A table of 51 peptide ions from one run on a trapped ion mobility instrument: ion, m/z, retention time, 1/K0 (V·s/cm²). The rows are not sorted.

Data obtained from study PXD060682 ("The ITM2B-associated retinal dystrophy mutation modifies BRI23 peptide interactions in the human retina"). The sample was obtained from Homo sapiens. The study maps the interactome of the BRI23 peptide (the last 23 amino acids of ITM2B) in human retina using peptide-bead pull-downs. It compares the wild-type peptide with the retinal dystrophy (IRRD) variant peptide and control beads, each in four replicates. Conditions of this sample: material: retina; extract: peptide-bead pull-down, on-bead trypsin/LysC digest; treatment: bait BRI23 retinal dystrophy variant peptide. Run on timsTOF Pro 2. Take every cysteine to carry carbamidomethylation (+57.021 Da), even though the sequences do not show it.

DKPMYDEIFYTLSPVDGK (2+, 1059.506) RT 40.1 min; 1/K0 = 1.213
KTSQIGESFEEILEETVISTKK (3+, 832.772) RT 42.1 min; 1/K0 = 1.045
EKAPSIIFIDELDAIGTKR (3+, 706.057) RT 40.1 min; 1/K0 = 0.970
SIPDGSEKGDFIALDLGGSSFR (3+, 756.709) RT 36.4 min; 1/K0 = 1.048
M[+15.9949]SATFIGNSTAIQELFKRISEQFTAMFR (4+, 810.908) RT 42.5 min; 1/K0 = 1.048
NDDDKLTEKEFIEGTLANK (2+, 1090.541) RT 28.1 min; 1/K0 = 1.225
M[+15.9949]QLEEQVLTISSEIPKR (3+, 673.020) RT 37.2 min; 1/K0 = 0.947
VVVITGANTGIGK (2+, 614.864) RT 20.3 min; 1/K0 = 0.971
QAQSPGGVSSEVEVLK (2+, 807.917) RT 22.9 min; 1/K0 = 1.044
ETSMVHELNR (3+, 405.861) RT 11.8 min; 1/K0 = 0.767
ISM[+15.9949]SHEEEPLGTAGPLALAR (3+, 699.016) RT 31.4 min; 1/K0 = 1.034
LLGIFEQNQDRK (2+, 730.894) RT 26.5 min; 1/K0 = 1.044
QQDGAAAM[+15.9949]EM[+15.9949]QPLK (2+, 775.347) RT 21.4 min; 1/K0 = 1.016
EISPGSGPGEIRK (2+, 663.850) RT 10.5 min; 1/K0 = 0.946
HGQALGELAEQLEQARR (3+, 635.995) RT 31.1 min; 1/K0 = 0.903
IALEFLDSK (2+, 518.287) RT 33.7 min; 1/K0 = 0.850
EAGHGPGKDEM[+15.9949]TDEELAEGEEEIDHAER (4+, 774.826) RT 26.0 min; 1/K0 = 0.990
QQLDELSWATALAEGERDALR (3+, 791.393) RT 41.8 min; 1/K0 = 1.058
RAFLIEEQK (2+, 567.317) RT 16.1 min; 1/K0 = 0.908
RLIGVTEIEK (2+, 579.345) RT 18.2 min; 1/K0 = 0.912
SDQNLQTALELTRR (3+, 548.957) RT 27.9 min; 1/K0 = 0.828
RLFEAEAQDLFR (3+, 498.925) RT 32.1 min; 1/K0 = 0.802
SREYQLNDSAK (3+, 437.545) RT 8.4 min; 1/K0 = 0.749
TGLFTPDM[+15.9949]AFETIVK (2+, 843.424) RT 40.0 min; 1/K0 = 1.101
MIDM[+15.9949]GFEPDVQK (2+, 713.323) RT 29.9 min; 1/K0 = 0.995
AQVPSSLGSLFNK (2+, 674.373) RT 34.0 min; 1/K0 = 0.979
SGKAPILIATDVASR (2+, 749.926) RT 25.0 min; 1/K0 = 1.052
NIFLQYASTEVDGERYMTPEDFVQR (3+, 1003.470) RT 39.9 min; 1/K0 = 1.063
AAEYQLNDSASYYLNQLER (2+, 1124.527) RT 37.0 min; 1/K0 = 1.237
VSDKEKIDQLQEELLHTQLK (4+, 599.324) RT 33.6 min; 1/K0 = 0.858
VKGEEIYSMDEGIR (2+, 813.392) RT 20.8 min; 1/K0 = 1.050
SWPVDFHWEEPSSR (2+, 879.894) RT 34.9 min; 1/K0 = 1.102
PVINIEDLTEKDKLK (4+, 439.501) RT 30.3 min; 1/K0 = 0.774
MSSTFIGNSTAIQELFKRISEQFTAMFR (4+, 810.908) RT 42.5 min; 1/K0 = 1.054
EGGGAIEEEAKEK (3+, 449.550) RT 8.3 min; 1/K0 = 0.798
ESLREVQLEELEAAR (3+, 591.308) RT 28.6 min; 1/K0 = 0.855
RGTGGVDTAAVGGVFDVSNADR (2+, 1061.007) RT 27.7 min; 1/K0 = 1.214
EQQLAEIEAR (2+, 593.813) RT 16.9 min; 1/K0 = 0.923
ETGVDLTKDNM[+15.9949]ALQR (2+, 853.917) RT 20.5 min; 1/K0 = 1.126
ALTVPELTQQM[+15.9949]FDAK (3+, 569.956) RT 39.6 min; 1/K0 = 0.843
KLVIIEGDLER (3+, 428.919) RT 24.4 min; 1/K0 = 0.757
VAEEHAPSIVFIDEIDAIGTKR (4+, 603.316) RT 38.6 min; 1/K0 = 0.898
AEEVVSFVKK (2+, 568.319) RT 16.8 min; 1/K0 = 0.907
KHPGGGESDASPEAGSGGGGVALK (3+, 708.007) RT 9.2 min; 1/K0 = 0.879
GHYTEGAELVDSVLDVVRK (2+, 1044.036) RT 39.9 min; 1/K0 = 1.237
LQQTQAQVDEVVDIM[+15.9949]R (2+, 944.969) RT 34.9 min; 1/K0 = 1.135
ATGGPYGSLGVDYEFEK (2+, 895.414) RT 30.9 min; 1/K0 = 1.106
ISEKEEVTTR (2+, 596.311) RT 6.9 min; 1/K0 = 0.900
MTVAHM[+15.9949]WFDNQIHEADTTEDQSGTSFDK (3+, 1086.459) RT 31.8 min; 1/K0 = 1.102
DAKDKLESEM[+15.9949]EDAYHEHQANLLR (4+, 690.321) RT 31.4 min; 1/K0 = 0.919
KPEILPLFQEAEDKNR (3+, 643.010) RT 31.8 min; 1/K0 = 0.950